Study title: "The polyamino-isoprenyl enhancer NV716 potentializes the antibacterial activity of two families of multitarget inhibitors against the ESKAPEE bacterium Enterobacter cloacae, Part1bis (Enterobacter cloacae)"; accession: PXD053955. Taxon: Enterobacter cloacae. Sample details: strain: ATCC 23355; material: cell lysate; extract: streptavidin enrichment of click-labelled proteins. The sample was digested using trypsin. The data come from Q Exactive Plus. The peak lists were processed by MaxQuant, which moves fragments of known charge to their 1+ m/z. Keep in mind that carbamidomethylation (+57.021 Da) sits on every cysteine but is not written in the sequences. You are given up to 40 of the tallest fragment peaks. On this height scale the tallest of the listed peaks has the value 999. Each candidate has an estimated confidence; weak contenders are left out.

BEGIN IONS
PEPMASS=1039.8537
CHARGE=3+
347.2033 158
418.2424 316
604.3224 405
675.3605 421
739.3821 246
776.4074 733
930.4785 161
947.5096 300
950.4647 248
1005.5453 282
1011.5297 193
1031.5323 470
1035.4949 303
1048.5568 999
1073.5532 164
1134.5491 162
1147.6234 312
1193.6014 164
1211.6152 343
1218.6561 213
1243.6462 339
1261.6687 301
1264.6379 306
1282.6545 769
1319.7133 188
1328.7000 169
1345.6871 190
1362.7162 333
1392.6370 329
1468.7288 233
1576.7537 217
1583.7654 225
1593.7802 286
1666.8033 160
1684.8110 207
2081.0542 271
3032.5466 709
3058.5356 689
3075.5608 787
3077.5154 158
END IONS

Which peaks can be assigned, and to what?
y_3 (347.2033), y_4 (418.2424), y_5 (604.3224), y_6 (675.3605), b_6 (739.3821), y_7 (776.4074), y_8-NH3 (930.4785), y_8 (947.5096), y_9-NH3 (1031.5323), y_9 (1048.5568), y_10 (1147.6234), b_10-H2O (1193.6014), b_10 (1211.6152), b_11-CH4SO (1218.6561), y_11 (1261.6687), b_11-H2O (1264.6379), b_11 (1282.6545), y_12-NH3 (1345.6871), y_12 (1362.7162), b_12 (1468.7288), b_13 (1583.7654), b_14-H2O (1666.8033), b_14 (1684.8110)

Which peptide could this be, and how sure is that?
ELM[Oxidation]VIHPDFLAWDTATNVTK[Carbamyl]TAWATAR - 90%

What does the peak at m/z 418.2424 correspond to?
The peak at m/z 418.2424 is the ion y_4, which here means the last 4 residues (ATAR), charge 1+.

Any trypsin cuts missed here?
No, none.

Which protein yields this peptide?
Phage tail sheath protein (HWQ14_08380, A0A7H8UCX9), residues 186 to 212.

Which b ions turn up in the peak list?
b6, b10, b11, b12, b13 and b14.